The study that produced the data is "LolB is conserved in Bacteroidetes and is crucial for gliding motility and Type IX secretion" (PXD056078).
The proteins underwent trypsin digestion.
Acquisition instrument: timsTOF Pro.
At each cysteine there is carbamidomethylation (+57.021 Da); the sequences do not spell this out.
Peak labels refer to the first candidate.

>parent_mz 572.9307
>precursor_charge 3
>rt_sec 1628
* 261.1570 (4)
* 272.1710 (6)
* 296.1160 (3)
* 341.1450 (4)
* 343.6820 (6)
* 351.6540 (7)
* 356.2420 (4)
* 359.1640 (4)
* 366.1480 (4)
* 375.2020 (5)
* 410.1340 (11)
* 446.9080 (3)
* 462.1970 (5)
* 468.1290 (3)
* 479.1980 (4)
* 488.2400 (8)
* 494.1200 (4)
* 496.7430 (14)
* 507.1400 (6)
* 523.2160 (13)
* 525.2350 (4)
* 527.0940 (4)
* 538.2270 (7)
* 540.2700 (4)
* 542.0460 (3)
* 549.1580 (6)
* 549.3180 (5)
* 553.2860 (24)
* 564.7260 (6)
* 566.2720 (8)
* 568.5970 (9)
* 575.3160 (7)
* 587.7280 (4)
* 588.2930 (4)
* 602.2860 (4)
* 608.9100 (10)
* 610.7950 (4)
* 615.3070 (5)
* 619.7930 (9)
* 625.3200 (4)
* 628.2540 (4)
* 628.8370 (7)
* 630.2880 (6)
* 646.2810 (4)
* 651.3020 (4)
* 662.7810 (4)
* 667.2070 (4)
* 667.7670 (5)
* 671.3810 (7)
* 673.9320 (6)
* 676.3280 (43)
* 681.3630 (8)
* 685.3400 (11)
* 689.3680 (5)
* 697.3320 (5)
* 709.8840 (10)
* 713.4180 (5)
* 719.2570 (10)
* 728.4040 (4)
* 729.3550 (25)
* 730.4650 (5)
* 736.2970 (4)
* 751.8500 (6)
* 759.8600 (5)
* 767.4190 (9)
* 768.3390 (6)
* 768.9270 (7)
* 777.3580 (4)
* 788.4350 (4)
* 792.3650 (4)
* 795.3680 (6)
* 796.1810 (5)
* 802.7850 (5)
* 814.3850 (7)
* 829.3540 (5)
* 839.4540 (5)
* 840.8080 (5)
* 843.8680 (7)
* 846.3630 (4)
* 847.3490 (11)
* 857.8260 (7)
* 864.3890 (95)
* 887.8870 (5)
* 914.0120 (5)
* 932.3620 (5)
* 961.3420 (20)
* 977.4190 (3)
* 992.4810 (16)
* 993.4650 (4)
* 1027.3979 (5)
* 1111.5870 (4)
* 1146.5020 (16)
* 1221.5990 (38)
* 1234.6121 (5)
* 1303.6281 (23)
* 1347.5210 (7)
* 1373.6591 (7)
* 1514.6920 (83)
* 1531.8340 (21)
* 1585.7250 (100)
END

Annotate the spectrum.
y2 261.1570
b3 366.1480
y3 375.2020
y8 2+ 496.7430
y9 2+ 553.2860
y10-NH3 2+ 602.2860
y10 2+ 610.7950
b11-H2O 2+ 662.7810
y11 2+ 676.3280
y7-H2O 846.3630
y7-NH3 847.3490
y7 864.3890
y8 992.4810
y12 1514.6920
y13 1585.7250

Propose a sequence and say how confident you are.
MAYMDIKPDNYNNK - confident

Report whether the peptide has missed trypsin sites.
There are none.

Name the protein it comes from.
Pimeloyl-ACP methyl ester carboxylesterase (SAMN05444388_10436, A0A1M5M5C2), residues 52 to 65.